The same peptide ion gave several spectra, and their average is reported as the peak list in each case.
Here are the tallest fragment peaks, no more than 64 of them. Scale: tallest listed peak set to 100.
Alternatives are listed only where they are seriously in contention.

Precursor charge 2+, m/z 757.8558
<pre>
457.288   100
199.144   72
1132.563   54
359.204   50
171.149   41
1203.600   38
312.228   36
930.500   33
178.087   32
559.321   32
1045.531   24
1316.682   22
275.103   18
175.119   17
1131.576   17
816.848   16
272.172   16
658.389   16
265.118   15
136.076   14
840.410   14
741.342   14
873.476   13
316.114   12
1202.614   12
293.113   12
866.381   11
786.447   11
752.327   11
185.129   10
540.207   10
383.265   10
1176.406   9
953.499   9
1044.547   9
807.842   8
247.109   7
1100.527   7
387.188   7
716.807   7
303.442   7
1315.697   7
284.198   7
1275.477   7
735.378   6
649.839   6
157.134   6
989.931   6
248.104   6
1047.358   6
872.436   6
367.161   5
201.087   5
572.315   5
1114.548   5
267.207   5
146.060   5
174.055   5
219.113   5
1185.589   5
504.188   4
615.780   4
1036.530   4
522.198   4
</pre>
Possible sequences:
* AEDVM(ox)IVSASGYEK - 0.90
Calculated mass: 1513.6970 Da; Cleavages seen: 6 of 13
Fragment annotation:
<pre>
457.288   100 ?
199.144   72 ?
1132.563   54 ?
359.204   50 ?
171.149   41 ?
1203.600   38 ?
312.228   36 ?
930.500   33 ?
178.087   32 ?
559.321   32 ?
1045.531   24 ?
1316.682   22 ?
275.103   18 ?
175.119   17 ?
1131.576   17 ?
816.848   16 ?
272.172   16 ?
658.389   16 ?
265.118   15 ?
136.076   14 immonium Y
840.410   14 y8
741.342   14 y7
873.476   13 ?
316.114   12 b3
1202.614   12 ?
293.113   12 ?
866.381   11 ?
786.447   11 ?
752.327   11 ?
185.129   10 ?
540.207   10 ?
383.265   10 ?
1176.406   9 ?
953.499   9 y9
1044.547   9 ?
807.842   8 ?
247.109   7 ?
1100.527   7 y10
387.188   7 ?
716.807   7 ?
303.442   7 ?
1315.697   7 ?
284.198   7 ?
1275.477   7 ?
735.378   6 ?
649.839   6 ?
157.134   6 ?
989.931   6 ?
248.104   6 ?
1047.358   6 ?
872.436   6 ?
367.161   5 ?
201.087   5 b2
572.315   5 ?
1114.548   5 ?
267.207   5 ?
146.060   5 ?
174.055   5 ?
219.113   5 ?
1185.589   5 ?
504.188   4 ?
615.780   4 ?
1036.530   4 y10-CH4SO
522.198   4 ?
</pre>

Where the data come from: In terms of species, the sample is from Escherichia coli. Fragmented using HCD.